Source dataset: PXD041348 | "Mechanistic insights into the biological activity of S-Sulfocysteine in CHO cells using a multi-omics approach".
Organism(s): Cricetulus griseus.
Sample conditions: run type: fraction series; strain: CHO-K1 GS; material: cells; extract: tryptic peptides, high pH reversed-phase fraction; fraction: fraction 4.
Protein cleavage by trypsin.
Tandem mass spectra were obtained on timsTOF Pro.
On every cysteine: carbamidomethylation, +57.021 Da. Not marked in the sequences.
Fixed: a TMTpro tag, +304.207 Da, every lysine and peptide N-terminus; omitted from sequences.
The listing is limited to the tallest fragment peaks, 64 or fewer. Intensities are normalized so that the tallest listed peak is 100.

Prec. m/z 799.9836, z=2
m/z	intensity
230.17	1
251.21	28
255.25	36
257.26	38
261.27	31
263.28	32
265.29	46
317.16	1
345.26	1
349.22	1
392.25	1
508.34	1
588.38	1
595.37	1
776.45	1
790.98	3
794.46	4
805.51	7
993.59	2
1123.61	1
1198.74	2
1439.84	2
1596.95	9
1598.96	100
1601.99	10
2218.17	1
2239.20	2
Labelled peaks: y2 at 508.34; y3 at 595.37; y5 at 805.51; y7 at 993.59; b1 at 392.25; b5 at 794.46; b5-H2O at 776.45; prec-H2O(2+) at 790.98; prec at 1598.96
Top candidate: SITSTPLSGK
Confidence: 90%
Bonds covered: 5 of 9
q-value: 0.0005
Neutral mass: 1597.953 Da